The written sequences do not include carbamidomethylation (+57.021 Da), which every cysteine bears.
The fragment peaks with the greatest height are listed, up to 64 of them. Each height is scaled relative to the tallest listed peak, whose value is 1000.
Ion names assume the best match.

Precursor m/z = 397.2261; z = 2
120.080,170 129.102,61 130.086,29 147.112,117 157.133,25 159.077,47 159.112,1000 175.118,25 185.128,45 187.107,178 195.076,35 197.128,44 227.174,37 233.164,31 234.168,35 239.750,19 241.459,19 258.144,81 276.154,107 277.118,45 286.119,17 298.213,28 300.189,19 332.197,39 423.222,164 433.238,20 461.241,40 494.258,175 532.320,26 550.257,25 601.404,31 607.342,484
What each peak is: {"147.112": "y1 +K", "276.154": "y2 +E", "423.222": "y3 +F", "494.258": "y4 +A", "607.342": "y5 +L", "187.107": "b2 +SV", "300.189": "b3 +L", "129.102": "y1-H2O", "130.086": "y1-NH3", "258.144": "y2-H2O", "159.112": "a2", "157.133": "LA-CO internal", "185.128": "LA internal", "277.118": "FE internal", "332.197": "LAF internal", "120.080": "imm. F"}
Peptide: SVLAFEK
Posterior probability: 99%
Alternatives: nothing close
Calculated monoisotopic mass: 792.4382 Da
Intensity explained: 85%
Bond coverage: 5 of 6
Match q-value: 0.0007
Species: Caenorhabditis elegans
Measured neutral mass: 792.438 Da
Order not fixed by the main ion series: S1-V2

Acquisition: The biological material was derived from Caenorhabditis elegans. Sample details: material: embryos; treatment: heat stress (26 °C); extract: GFP-Trap immunoprecipitation. The proteins were cleaved with trypsin. For these measurements the instrument was Orbitrap Exploris 480 and fragmentation was done by HCD.